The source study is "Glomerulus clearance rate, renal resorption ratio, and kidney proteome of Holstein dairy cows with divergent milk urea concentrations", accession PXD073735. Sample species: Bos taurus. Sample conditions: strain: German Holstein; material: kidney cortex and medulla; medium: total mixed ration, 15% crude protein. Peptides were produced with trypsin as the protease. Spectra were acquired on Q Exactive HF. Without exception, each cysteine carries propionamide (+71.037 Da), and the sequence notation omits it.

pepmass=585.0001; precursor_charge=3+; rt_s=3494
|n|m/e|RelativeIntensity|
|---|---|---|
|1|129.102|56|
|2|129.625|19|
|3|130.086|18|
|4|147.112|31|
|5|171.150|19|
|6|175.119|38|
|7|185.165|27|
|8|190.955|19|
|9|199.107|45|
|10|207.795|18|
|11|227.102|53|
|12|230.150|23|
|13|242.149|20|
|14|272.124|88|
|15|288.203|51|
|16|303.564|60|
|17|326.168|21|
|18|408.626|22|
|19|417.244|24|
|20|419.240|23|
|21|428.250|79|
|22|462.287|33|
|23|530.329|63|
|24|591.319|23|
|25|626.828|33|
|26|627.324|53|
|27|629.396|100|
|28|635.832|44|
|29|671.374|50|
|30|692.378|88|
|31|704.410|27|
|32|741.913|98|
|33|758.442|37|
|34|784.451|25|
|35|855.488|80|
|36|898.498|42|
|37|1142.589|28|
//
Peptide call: TKLEQALNPEVLELR (confident)
Modifications: none
Elemental formula: C77H133N21O25
Calculated monoisotopic mass: 1751.9781 Da
Bond coverage: 10 of 14
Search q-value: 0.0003
Source protein: BolA-like protein 1 (BOLA1, Q3T138)
Protein's organism: Bos taurus
Order not fixed by the main ion series: T1-K2, L3-A6
Interpreted peaks:
175.12 y1
199.11 internal PE-CO
227.10 internal PE
230.15 b2
288.20 y2
417.24 y3
419.24 y7-H2O(2+)
428.25 y7(2+)
530.33 y4
629.40 y5
671.37 b6
758.44 y6
784.45 b7
855.49 y7
898.50 b8